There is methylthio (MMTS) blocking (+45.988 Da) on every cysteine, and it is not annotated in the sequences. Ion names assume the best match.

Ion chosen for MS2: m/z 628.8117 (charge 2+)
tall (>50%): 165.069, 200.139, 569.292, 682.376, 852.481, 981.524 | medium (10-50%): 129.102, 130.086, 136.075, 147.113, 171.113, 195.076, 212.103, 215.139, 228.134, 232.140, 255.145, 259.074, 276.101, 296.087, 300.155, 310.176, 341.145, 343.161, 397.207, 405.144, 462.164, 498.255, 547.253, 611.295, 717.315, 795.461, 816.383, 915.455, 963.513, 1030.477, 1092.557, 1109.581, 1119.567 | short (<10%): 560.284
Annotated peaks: 147.113 is y1, 310.176 is y2, 397.207 is y3, 498.255 is y4, 569.292 is y5, 682.376 is y6, 795.461 is y7, 852.481 is y8, 981.524 is y9, 1109.581 is y10, 276.101 is b2, 405.144 is b3, 462.164 is b4, 129.102 is y1-H2O, 130.086 is y1-NH3, 963.513 is y9-H2O, 1092.557 is y10-NH3, 212.103 is b2-CH4SO, 259.074 is b2-NH3, 341.145 is b3-CH4SO, 171.113 is GI internal, 300.155 is EGI internal, 136.075 is Imm-Y
Leading candidate: M[Oxidation]QEGIIATSYK [firm]
Modifications: oxidation on M1
Elemental formula: C54H89N13O19S
Calculated mass: 1255.6118 Da
Mass error: -2.4 ppm
Explained intensity: 64%
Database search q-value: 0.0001
Measured neutral mass: 1255.609 Da

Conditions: The sample originates from Marchantia polymorpha. Protein cleavage by trypsin. How were the spectra acquired? On Orbitrap Exploris 480, using HCD.